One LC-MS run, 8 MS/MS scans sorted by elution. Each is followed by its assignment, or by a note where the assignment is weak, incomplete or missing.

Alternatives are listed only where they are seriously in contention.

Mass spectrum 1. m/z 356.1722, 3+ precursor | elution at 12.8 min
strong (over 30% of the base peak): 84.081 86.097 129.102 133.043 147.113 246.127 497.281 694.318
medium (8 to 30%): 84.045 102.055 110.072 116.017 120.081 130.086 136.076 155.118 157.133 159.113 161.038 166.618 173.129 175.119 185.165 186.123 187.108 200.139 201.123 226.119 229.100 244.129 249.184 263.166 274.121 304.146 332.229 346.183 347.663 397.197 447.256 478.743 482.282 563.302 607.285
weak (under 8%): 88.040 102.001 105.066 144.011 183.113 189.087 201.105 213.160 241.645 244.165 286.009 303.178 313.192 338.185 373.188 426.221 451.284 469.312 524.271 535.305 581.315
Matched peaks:
129.102: y1-H2O
86.097: L/I immonium
246.127: a2
694.318: y6
84.081: K-NH3 immonium
133.043: a1
147.113: y1
347.663: y6++
130.086: y1-NH3
159.113: internal-VS-CO
607.285: y5
397.197: y7++
274.121: b2
332.229: y3
447.256: y4
185.165: internal-IV-CO
187.108: internal-VS
166.618: y3++
186.123: internal-GK
304.146: y5++
88.040: D immonium
373.188: b3
213.160: internal-IV
First choice: C[Carbamidomethyl]IVSC[Carbamidomethyl]DGKK
Probability correct: 0.99
Could also be: -
Modifications: carbamidomethylation on C1 and carbamidomethylation on C5; Molecular formula: C42H75N13O15S2; Calculated monoisotopic mass: 1065.4947 Da; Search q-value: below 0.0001

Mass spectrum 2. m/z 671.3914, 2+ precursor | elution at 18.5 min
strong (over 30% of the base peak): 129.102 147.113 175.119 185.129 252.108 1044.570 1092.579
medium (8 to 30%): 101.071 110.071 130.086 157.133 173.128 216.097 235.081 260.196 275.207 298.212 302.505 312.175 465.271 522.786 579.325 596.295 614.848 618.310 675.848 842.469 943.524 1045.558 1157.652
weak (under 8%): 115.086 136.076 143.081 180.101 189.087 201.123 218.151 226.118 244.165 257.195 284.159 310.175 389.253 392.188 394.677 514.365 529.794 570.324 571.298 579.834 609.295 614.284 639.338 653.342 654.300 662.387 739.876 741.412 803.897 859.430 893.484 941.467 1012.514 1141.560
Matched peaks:
129.102: y1-H2O
185.129: b2
1044.570: y9
147.113: y1
943.524: y8
157.133: a2
579.325: y10++
614.848: y11++
522.786: y9++
275.207: y2
130.086: y1-NH3
110.071: H immonium
1157.652: y10
842.469: y7
298.212: b3
570.324: y10-H2O++
662.387: p-H2O++
741.412: y6
257.195: y2-H2O
First choice: IALTTTEHTVKK
Probability correct: 0.99
Could also be: -
Modifications: none; Molecular formula: C59H104N16O19; Calculated monoisotopic mass: 1340.7664 Da; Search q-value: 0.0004

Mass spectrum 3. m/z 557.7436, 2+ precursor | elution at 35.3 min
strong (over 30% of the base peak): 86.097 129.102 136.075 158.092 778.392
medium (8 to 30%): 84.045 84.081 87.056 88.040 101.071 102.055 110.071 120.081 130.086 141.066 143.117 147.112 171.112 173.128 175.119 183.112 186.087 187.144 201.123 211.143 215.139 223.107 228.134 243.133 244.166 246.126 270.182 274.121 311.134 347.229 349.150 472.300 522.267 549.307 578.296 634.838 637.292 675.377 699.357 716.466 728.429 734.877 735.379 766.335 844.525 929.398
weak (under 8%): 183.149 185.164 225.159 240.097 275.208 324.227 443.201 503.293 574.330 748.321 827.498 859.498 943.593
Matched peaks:
136.075: Y immonium
158.092: a2
929.398: y7
186.087: b2
175.119: y1
766.335: y6
637.292: y5
120.081: F immonium
88.040: D immonium
522.267: y4
349.150: b3
84.045: E-H2O immonium
87.056: a1
102.055: E immonium
748.321: y6-H2O
First choice: NAYEDEAFR
Probability correct: 0.99
Could also be: -
Modifications: none; Molecular formula: C48H67N13O18; Calculated monoisotopic mass: 1113.4727 Da; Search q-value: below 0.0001
Probably co-isolated: GLVQLQSIKK, 2+, precursor 557.35. Ions: y1 147.112, b2 171.112, b3 270.182, y2 275.208, y6 716.466, y7 844.525, y8 943.593

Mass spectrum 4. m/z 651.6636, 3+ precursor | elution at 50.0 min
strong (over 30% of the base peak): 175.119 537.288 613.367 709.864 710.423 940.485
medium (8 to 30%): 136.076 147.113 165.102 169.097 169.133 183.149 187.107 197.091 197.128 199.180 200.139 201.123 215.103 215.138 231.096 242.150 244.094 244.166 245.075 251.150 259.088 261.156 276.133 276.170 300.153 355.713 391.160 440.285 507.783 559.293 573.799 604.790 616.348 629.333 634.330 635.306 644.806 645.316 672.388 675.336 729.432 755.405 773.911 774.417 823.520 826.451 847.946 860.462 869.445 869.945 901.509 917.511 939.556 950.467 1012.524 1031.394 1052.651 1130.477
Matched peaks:
710.423: y8
613.367: y7
355.713: y8++
187.107: y2-NH3
147.113: y1
242.150: internal-ALG
1130.477: b11
First choice: ESDKMPDNGGVLPPGAALGK
Probability correct: 0.90
Could also be: -
Modifications: none; Molecular formula: C83H137N23O29S; Calculated monoisotopic mass: 1951.9673 Da; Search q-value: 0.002

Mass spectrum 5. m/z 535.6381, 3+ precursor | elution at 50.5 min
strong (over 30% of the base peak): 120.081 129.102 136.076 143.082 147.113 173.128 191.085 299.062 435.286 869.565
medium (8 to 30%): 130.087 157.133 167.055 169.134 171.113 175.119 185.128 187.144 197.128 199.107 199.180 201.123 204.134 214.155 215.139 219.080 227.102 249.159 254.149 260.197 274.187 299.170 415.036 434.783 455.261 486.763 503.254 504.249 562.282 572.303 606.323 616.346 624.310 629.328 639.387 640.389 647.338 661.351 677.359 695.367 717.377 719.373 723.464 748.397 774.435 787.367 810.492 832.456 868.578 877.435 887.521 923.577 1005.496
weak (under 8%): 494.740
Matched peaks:
129.102: y1-H2O
147.113: y1
136.076: Y immonium
717.377: y7
130.087: y1-NH3
647.338: b5
629.328: b5-H2O
214.155: a2
First choice: QILEYLKPGETVSK
Probability correct: 0.60
Could also be: another sequence or form, probability 0.40
Probably co-isolated: SMGTLIQEAATDSKR, 3+, precursor 536.61. Ions: y1 175.119, b2 219.080, y5 606.323, y6 677.359, y7 748.397, y8 877.435, y9 1005.496

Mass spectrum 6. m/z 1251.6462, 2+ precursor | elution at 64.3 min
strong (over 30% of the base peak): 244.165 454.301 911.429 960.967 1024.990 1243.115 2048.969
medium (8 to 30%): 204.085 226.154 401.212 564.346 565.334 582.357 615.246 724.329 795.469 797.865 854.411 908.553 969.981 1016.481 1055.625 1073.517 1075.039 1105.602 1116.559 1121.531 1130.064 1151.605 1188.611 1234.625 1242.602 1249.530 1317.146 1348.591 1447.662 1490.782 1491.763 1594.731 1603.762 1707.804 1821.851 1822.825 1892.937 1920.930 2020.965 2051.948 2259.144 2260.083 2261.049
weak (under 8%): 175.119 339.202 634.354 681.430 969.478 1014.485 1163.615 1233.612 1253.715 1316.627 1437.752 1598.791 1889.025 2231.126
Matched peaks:
454.301: y4
244.165: y2
2048.969: b17
1243.115: p-NH3++
1024.990: b17++
911.429: b15++
960.967: b16++
1130.064: b19++
1920.930: b16
1447.662: b12
565.334: y5-NH3
854.411: b14++
1707.804: b14
226.154: y2-H2O
797.865: b13++
2259.144: b19
1016.481: b17-NH3++
1151.605: y19++
795.469: y7
1594.731: b13
1348.591: b11
724.329: b12++
1055.625: y9
1821.851: b15
1073.517: b18++
1249.530: b10
615.246: b5
582.357: y5
1121.531: b19-NH3++
908.553: y8
339.202: internal-QPL
2231.126: a19
681.430: y6
First choice: AENHYGYREEVVFLNVQPLPK
Probability correct: 0.99
Could also be: -
Modifications: none; Molecular formula: C115H172N30O33; Calculated monoisotopic mass: 2501.2703 Da; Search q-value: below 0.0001

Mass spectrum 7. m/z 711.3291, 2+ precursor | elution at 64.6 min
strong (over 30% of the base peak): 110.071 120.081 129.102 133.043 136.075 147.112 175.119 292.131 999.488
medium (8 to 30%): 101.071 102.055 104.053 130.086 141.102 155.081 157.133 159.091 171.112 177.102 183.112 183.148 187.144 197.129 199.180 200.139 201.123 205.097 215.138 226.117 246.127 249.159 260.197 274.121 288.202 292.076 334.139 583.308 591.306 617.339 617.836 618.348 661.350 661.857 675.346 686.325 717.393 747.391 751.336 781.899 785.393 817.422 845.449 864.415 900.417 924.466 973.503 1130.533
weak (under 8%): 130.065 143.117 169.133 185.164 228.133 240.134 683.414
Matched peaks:
292.131: y2
136.075: Y immonium
110.071: H immonium
133.043: C(cam) immonium
999.488: b9
104.053: M immonium
274.121: y2-H2O
900.417: b8
1130.533: b10
785.393: b7
249.159: a2
686.325: b6
First choice: LYASHNVDVMC[Carbamidomethyl]L
Probability correct: 0.90
Could also be: -
Modifications: carbamidomethylation on C11; Molecular formula: C61H96N16O19S2; Calculated monoisotopic mass: 1420.6479 Da; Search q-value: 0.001; Source protein: Uncharacterized protein (107980893, A0A7M7IQM1); Location: 400-411

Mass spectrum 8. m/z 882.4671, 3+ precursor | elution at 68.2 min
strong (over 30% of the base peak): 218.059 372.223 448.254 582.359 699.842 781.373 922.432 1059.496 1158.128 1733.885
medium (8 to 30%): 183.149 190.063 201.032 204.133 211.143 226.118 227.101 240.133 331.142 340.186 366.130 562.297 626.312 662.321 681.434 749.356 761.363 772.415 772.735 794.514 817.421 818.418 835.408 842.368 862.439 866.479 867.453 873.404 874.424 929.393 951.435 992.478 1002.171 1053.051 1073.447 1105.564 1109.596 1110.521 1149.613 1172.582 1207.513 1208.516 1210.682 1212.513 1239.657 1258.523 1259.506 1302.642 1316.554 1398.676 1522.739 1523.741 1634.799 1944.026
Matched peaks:
218.059: b2
582.359: y5
372.223: y3
1158.128: y23++
1053.051: y21++
1210.682: y11
331.142: b3
1149.613: y23-NH3++
1109.596: y22++
1523.741: b16 M+1
1944.026: y19-NH3
772.415: y23+++
190.063: a2
681.434: y6
1522.739: b16
794.514: y7
First choice: GC[Carbamidomethyl]IPLGSGVDGTHAISNSQLVPLPQK
Probability correct: 0.90
Could also be: -
Modifications: carbamidomethylation on C2; Molecular formula: C114H189N33O37S; Calculated monoisotopic mass: 2644.3643 Da; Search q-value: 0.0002; Source protein: Microtubule-associated protein RP/EB family member 1 (100116194, A0A7M7HDY7); Location: 131-156
Probably co-isolated: SDYPELHSSWNPFGK, 2+, precursor 882.40. Ions: y2 204.133, b3 366.130, y4 448.254, y5 562.297, y7 835.408, b7 842.368, y9 1059.496, y10 1172.582, b11 1316.554, y12 1398.676

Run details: Sample organism: Nasonia vitripennis. Proteins were subjected to digestion with trypsin. Instrument for these spectra: Q Exactive HF.